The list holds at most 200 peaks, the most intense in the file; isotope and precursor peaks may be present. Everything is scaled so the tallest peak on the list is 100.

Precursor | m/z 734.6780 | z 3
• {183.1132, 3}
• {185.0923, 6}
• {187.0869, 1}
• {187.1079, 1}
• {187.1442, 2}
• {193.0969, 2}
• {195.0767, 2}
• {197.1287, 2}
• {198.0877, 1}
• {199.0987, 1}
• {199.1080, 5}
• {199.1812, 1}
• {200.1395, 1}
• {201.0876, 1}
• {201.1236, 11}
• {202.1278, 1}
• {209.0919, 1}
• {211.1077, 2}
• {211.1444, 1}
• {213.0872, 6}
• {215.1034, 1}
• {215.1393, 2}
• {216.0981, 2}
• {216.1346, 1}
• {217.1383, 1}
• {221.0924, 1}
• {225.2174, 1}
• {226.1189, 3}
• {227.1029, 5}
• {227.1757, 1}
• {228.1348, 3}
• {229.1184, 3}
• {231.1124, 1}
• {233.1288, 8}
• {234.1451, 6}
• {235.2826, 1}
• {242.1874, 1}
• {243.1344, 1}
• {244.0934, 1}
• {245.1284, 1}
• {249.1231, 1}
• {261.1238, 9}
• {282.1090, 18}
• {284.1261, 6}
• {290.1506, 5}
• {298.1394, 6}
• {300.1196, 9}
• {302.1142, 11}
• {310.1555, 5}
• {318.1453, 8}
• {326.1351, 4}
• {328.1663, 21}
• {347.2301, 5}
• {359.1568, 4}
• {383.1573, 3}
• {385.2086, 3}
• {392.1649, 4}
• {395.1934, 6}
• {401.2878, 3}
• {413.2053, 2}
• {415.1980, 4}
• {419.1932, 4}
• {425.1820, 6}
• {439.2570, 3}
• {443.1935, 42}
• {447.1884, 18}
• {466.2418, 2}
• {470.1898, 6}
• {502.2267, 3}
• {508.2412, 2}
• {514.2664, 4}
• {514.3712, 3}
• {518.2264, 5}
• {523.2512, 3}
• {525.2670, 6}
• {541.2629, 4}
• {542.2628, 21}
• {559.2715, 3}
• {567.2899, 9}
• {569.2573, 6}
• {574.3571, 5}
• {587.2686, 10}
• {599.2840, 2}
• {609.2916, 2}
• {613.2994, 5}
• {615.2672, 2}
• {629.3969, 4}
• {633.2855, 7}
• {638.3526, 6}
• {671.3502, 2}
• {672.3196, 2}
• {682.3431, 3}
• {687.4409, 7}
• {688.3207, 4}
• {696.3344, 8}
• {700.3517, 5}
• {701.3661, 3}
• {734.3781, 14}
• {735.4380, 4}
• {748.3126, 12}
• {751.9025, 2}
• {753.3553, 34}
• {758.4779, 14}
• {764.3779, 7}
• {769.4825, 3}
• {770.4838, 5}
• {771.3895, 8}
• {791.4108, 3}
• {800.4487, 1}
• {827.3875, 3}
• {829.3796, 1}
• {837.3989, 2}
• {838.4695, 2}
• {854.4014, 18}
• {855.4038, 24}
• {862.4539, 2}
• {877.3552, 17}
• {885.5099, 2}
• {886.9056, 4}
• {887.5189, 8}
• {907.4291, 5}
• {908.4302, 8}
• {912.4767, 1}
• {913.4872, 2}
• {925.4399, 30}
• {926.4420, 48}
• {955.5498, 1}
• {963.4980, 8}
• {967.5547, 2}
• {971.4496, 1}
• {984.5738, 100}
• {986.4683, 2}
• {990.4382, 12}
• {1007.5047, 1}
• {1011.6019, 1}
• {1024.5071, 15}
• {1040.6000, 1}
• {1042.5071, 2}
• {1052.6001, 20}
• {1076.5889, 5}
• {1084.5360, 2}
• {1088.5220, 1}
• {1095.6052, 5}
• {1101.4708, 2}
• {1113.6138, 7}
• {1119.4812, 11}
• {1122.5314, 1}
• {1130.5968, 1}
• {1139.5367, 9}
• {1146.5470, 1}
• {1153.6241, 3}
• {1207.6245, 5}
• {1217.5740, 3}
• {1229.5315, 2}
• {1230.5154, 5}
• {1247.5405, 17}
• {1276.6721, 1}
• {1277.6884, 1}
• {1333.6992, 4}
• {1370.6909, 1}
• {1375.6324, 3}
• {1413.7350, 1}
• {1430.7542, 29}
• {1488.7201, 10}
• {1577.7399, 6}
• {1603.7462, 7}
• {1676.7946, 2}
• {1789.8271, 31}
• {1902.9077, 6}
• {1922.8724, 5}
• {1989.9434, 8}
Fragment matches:
633.29,y5
748.31,y6 +D
877.36,y7 +E
990.44,y8 +L
1119.48,y9 +E
1247.54,y10 +Q
1375.63,y11 +K
688.32,y11^2
1488.72,y12 +L
1603.75,y13 +D
1789.83,y14 +W
1902.91,y15 +I
1989.94,y16 +S
696.33,y17^3 +P
213.09,b2 +DP
300.12,b3 +S
413.21,b4 +I
599.28,b5 +W
827.39,b7 +DL
415.20,y3-H2O
1101.47,y9-H2O
1229.53,y10-H2O
1230.52,y10-NH3
886.91,y14-NH3^2
986.47,y16-H2O^2
195.08,b2-H2O
282.11,b3-H2O
395.19,b4-H2O
185.09,a2
385.21,a4
502.23,int. SIWD
Potential peptides: {"DPSIWDLKQELEDAEEER": "very strong, 99%"}
Mods: none
Elemental formula: C94H144N24O37
Calculated mass: 2201.0124 Da
Precursor error: -0.1 ppm
Cleavages seen: 13 of 17
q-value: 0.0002
Protein match: Transcription elongation factor SPT6 (SPT6, P23615)
Protein positions: 1221-1238
Observed mass: 2201.012 Da
Stretches of unproven order: A14-R18

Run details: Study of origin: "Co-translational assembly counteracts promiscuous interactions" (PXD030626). Species: Saccharomyces cerevisiae. Sample conditions: material: affinity pull-down eluate. Peptides were produced with trypsin as the protease. The experiment used Orbitrap Fusion Lumos as its mass spectrometer. The peak lists were processed by MaxQuant, which moves fragments of known charge to their 1+ m/z.